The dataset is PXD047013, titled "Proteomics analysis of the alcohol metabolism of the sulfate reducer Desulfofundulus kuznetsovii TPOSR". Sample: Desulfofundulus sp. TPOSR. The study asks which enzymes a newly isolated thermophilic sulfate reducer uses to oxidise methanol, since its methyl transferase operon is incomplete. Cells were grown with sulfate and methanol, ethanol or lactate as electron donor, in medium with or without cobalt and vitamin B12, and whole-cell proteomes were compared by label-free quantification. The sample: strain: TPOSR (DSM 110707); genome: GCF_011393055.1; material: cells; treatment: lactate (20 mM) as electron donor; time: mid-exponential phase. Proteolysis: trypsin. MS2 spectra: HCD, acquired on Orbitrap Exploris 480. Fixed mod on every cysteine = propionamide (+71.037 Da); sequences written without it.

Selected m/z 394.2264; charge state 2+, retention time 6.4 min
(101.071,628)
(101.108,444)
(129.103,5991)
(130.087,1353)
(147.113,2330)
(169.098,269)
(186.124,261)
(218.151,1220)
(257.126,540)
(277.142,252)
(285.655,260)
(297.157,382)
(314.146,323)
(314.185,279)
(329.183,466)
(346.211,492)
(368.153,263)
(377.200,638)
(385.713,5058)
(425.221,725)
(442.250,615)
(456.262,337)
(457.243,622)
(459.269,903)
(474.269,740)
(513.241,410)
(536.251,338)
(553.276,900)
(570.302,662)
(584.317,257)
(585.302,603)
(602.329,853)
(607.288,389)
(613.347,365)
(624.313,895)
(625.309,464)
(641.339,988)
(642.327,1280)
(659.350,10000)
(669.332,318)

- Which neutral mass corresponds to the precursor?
  786.438 Da, the result of (m/z minus 1.00728) times 2.

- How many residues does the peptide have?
  7 residues in total.

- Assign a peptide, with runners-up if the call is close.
  * KGQQQAK | 0.99

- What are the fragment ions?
  147.113 y1+
218.151 y2+
346.211 y3+
474.269 y4+
602.329 y5+
659.350 y6+
186.124 b2+
314.185 b3+
570.302 b5+
285.655 b5++
641.339 b6+
129.103 y1-H2O+
130.087 y1-NH3+
329.183 y3-NH3+
457.243 y4-NH3+
585.302 y5-NH3+
642.327 y6-NH3+
169.098 b2-NH3+
297.157 b3-NH3+
425.221 b4-NH3+
553.276 b5-NH3+
277.142 b5-NH3++
624.313 b6-NH3+
101.108 a1+
613.347 a6+
385.713 precursor-NH3++
257.126 QQ internal
314.146 GQQ internal
101.071 Q immonium